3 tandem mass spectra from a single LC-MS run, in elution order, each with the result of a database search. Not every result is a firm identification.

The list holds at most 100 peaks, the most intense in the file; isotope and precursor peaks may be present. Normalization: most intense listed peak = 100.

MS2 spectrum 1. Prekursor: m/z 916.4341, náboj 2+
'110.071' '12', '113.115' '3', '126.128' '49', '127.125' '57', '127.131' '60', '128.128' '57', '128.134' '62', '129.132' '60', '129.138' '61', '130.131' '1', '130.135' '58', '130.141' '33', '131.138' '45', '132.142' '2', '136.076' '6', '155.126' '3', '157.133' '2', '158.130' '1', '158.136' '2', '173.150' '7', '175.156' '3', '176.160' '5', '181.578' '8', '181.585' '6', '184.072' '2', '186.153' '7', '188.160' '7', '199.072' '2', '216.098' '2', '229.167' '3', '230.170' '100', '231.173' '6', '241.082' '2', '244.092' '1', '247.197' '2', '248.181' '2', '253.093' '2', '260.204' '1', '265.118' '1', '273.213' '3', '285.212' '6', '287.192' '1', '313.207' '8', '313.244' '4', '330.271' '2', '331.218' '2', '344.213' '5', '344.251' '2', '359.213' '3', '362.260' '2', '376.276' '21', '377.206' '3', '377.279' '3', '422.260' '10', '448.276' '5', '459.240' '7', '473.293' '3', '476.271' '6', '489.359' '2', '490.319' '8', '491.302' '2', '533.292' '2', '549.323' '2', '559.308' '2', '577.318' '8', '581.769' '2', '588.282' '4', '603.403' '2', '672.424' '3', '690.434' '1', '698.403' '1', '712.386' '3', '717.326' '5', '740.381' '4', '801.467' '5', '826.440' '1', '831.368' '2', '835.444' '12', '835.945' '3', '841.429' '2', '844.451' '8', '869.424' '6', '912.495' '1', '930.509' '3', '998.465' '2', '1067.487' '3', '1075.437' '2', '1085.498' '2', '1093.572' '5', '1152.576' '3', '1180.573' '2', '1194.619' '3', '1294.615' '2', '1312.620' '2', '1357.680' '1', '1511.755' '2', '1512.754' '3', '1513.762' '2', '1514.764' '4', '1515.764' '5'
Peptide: (tmt)-M(ox)YTYEES(ph)INK(tmt) (confidence 85%)
Elemental formula: C72[13C]8H125N14[15N]2O28PS | Monoisotopic mass: 1830.8517 Da | Protein: Myosin J, putative (PF3D7_1229800, A0A144A488)
Peak assignments: tag reporter (126.128) | tag reporter (127.125) | tag reporter (127.131) | tag reporter (128.128) | tag reporter (128.134) | tag reporter (129.132) | tag reporter (129.138) | tag reporter (130.131) | tag reporter (130.135) | tag reporter (130.141) | tag reporter (131.138) | tag reporter 13C (132.142) | Imm-Y (136.076) | cleaved tag (230.170) | cleaved tag 13C (231.173) | y1 (376.276) | b1 (377.206) | y1 13C (377.279) | y2-NH3 (473.293) | b2-CH4SO (476.271) | y2 (490.319) | b3-CH4SO (577.318) | y3 (603.403) | y4-H3PO4 (672.424) | b4-CH4SO (740.381) | y5-H3PO4 (801.467) | b5-CH4SO (869.424) | y6-H3PO4 (930.509) | b6-CH4SO (998.465) | y7-H3PO4 (1093.572) | y8-H3PO4 (1194.619) | y9-H3PO4 (1357.680)

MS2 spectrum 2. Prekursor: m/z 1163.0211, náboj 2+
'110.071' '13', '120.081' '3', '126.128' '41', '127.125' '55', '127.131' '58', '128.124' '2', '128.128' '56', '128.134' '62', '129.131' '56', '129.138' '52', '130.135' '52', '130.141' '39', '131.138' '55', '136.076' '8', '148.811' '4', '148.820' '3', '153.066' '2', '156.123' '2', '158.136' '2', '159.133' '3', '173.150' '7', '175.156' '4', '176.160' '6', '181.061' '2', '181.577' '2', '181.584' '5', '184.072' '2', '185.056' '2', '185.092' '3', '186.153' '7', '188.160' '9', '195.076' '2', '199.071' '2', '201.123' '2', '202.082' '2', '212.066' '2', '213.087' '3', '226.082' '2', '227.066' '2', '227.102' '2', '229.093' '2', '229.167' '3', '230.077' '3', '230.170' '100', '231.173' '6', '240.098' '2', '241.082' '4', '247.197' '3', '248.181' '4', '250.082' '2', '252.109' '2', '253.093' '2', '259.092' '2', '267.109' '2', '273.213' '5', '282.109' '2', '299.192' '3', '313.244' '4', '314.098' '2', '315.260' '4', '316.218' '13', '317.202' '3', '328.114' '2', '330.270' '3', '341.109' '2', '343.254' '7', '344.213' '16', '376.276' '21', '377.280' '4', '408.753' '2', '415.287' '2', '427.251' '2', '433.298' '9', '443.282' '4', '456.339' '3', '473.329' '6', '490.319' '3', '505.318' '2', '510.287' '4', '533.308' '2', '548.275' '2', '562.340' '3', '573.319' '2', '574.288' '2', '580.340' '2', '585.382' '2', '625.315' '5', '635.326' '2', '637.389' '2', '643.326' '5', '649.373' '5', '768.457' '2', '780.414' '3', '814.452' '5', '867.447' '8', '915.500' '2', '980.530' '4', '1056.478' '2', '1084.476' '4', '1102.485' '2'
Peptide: (tmt)-NM(ox)T(ph)DEESNVISMSEGK(tmt) (confidence 50%); alternatively (tmt)-NM(ox)TDEES(ph)NVISMSEGK(tmt) (confidence 45%)
The doubt is over which residue is modified.
Protein: Palmitoyltransferase (PF3D7_0528400, Q8I3I3)
Peak assignments, assuming the first: tag reporter (126.128) | tag reporter (127.125) | tag reporter (127.131) | tag reporter (128.124) | tag reporter (128.128) | tag reporter (128.134) | tag reporter (129.131) | tag reporter (129.138) | tag reporter (130.135) | tag reporter (130.141) | tag reporter (131.138) | cleaved tag (230.170) | cleaved tag 13C (231.173) | a1 (316.218) | b1 (344.213) | y1 (376.276) | y1 13C (377.280) | y2-H2O (415.287) | b2-CH4SO (427.251) | y2 (433.298) | y3 (562.340) | b3-H3PO4 (574.288) | y4 (649.373) | y5 (780.414) | y6 (867.447) | y7 (980.530)

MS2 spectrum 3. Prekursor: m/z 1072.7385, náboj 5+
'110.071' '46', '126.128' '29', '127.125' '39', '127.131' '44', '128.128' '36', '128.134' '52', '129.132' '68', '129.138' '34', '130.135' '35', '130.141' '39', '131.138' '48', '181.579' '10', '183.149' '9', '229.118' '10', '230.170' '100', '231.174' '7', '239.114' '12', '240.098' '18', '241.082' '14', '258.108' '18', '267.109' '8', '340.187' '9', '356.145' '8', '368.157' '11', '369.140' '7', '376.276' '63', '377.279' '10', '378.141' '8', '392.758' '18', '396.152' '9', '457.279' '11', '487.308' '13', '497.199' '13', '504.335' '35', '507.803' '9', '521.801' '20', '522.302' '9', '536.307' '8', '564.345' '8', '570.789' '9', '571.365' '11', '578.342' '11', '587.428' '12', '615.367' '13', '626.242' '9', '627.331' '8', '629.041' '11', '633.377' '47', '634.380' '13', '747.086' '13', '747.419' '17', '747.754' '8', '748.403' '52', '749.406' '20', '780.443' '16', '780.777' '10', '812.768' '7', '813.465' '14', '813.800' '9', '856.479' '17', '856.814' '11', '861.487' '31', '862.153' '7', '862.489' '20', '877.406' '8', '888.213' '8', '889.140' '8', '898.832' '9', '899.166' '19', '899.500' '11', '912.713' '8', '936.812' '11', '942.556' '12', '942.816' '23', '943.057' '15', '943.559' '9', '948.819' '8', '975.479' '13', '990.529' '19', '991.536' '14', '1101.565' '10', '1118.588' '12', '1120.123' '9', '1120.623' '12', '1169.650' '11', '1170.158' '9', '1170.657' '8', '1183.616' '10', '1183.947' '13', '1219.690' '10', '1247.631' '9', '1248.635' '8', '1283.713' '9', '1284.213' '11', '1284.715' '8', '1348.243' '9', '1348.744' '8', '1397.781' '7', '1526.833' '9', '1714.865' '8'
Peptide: (tmt)-K(tmt)QS(ph)EEIIEEK(tmt)PEEVVEQVEETHEEPLEQEQELDEQK(tmt) (confidence 99%)
Elemental formula: C216[13C]16H373N50[15N]4O87P | Monoisotopic mass: 5358.6579 Da | Protein: Glideosome-associated protein 45 (GAP45, Q8I5I8)
Peak assignments: Imm-H (110.071) | tag reporter (126.128) | tag reporter (127.125) | tag reporter (127.131) | tag reporter (128.128) | tag reporter (128.134) | tag reporter (129.132) | tag reporter (129.138) | tag reporter (130.135) | tag reporter (130.141) | tag reporter (131.138) | int EV (229.118) | cleaved tag (230.170) | cleaved tag 13C (231.174) | int TH (239.114) | int EQ-H2O (240.098) | int EQ (258.108) | int HE (267.109) | int EPL (340.187) | int PEE (356.145) | int ETH (368.157) | y1 (376.276) | y1 13C (377.279) | int HEE-H2O (378.141) | b3-H3PO4++ (392.758) | int HEE (396.152) | b4-H3PO4++ (457.279) | y2-NH3 (487.308) | int EETH (497.199) | y2 (504.335) | b5-H3PO4++ (521.801) | b5-H3PO4++ 13C (522.302) | b5++ (570.789) | b6-H3PO4++ (578.342) | b1 (587.428) | y3-H2O (615.367) | b6++ (627.331) | y3 (633.377) | y3 13C (634.380) | y4 (748.403) | y4 13C (749.406) | b14+++ (812.768) | y5 (861.487) | y5 13C (862.489) | b10-H3PO4++ (942.556) | b10-H3PO4++ 13C (943.057) | b10-H3PO4++ 13C2 (943.559) | y6 (990.529) | y6 13C (991.536) | y7-NH3 (1101.565) | y7 (1118.588) | b13-H3PO4++ (1120.123) | b13-H3PO4++ 13C (1120.623) | b14-H3PO4++ (1169.650) | b14-H3PO4++ 13C (1170.158) | b14-H3PO4++ 13C2 (1170.657) | y8 (1247.631) | y8 13C (1248.635) | b16-H3PO4++ (1283.713) | b16-H3PO4++ 13C (1284.213) | b16-H3PO4++ 13C2 (1284.715) | y12 (1714.865)

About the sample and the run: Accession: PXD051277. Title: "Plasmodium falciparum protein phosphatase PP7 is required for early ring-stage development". The biological source of the sample is Plasmodium falciparum 3D7. Experimental condition: strain: 3D7 DiCre PP7-HA:loxP; material: schizonts (saponin-lysed parasite pellet); medium: RPMI 1640 with Albumax II in human erythrocytes; extract: SMOAC phosphopeptide enrichment, basic reversed-phase fractionation; tmt channels: vehicle (DMSO) vs rapamycin-induced PP7 disruption, 5 each; fraction: fraction 4. Digestion: trypsin. MS2 spectra: HCD, acquired on Orbitrap Eclipse.